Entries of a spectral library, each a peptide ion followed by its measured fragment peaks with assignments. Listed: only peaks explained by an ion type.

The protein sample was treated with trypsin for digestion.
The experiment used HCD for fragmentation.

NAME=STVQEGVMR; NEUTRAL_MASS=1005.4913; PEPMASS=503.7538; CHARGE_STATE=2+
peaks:
101.071 (23) [Q immonium]
102.055 (19) [E immonium]
161.092 (26) [a2]
171.077 (21) [b2-H2O]
175.119 (47) [y1]
189.087 (26) [b2]
270.145 (27) [b3-H2O]
289.133 (10) [y2-NH3]
306.160 (15) [y2]
351.174 (17) [y6-H2O 2+]
462.250 (52) [y4]
591.293 (70) [y5]
701.341 (10) [b7]
702.325 (37) [y6-NH3]
719.351 (100) [y6]
818.420 (52) [y7]
END
Confidence in the match: very strong, 99%

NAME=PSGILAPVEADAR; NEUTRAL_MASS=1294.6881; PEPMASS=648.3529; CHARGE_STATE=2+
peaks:
143.118 (2) [internal GI-CO]
157.098 (9) [a2]
167.082 (3) [b2-H2O]
169.134 (2) [internal PV-CO]
171.113 (1) [internal GI]
175.119 (5) [y1]
185.092 (14) [b2]
197.129 (2) [internal PV]
224.103 (14) [b3-H2O]
240.134 (2) [internal SGI-H2O]
242.114 (41) [b3]
246.156 (37) [y2]
258.145 (5) [internal SGI]
268.167 (1) [internal APV]
284.197 (3) [internal GIL]
326.171 (2) [internal PVE]
327.203 (48) [a4]
337.188 (2) [b4-H2O]
355.198 (36) [b4]
361.183 (2) [y3]
371.231 (2) [internal SGIL]
379.196 (3) [y7 2+]
397.210 (2) [internal APVE]
432.220 (4) [y4]
440.288 (10) [a5]
450.272 (2) [b5-H2O]
468.283 (9) [b5]
511.325 (9) [a6]
512.237 (3) [internal PVEAD]
521.310 (3) [b6-H2O]
539.320 (7) [b6]
561.263 (3) [y5]
583.272 (2) [internal PVEADA]
660.332 (3) [y6]
739.376 (2) [y7-H2O]
740.357 (4) [y7-NH3]
757.385 (100) [y7]
810.414 (2) [y8-H2O]
828.422 (61) [y8]
941.506 (72) [y9]
1054.590 (6) [y10]
1111.612 (23) [y11]
1198.645 (24) [y12]
END
Confidence in the match: very strong, 99%

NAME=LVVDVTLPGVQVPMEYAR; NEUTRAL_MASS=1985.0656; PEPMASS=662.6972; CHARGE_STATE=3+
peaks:
101.071 (11) [Q immonium]
136.076 (5) [Y immonium]
155.082 (10) [internal PG]
175.119 (10) [y1]
183.113 (4) [internal VT-H2O]
183.149 (3) [internal LP-CO]
185.165 (27) [a2]
187.144 (4) [internal TL-CO]
200.139 (4) [internal VQ-CO]
201.106 (5) [internal PM-CO]
201.123 (4) [internal VT]
211.144 (3) [internal LP]
213.160 (19) [b2]
215.103 (3) [internal VD]
215.139 (3) [internal TL]
228.134 (5) [internal VQ]
229.101 (3) [internal PM]
254.150 (8) [internal PGV]
298.139 (5) [internal DVT-H2O]
314.171 (5) [internal VVD]
316.150 (3) [internal DVT]
358.143 (5) [internal PME]
382.208 (17) [internal PGVQ]
383.681 (18) [y6 2+]
409.219 (6) [y3]
427.256 (8) [b4]
429.236 (3) [internal DVTL]
481.276 (6) [internal PGVQV]
538.261 (9) [y4]
609.360 (7) [b6-H2O]
623.817 (4) [y11 2+]
627.371 (4) [b6]
669.302 (13) [y5]
722.445 (6) [b7-H2O]
740.455 (4) [b7]
749.330 (4) [y6-NH3]
766.355 (100) [y6]
865.424 (16) [y7]
894.529 (3) [b9]
976.460 (4) [y8-NH3]
993.483 (13) [y8]
1149.573 (4) [y10]
1246.625 (13) [y11]
END
Confidence in the match: strong, 95%

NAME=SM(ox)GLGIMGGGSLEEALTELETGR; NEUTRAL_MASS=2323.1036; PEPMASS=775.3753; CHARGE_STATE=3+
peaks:
102.055 (54) [E immonium]
104.053 (24) [M immonium]
158.093 (11) [y1-NH3]
175.119 (48) [y1]
228.135 (11) [internal GLG]
232.140 (14) [y2]
292.096 (19) [b3]
333.189 (30) [y3]
462.233 (34) [y4]
557.277 (13) [b6-H2O]
704.358 (48) [y6]
805.406 (100) [y7]
918.490 (42) [y8]
946.414 (12) [b11-H2O]
964.429 (16) [b11]
989.529 (29) [y9]
1118.568 (23) [y10]
1247.620 (14) [y11]
END
Confidence in the match: very strong, 98%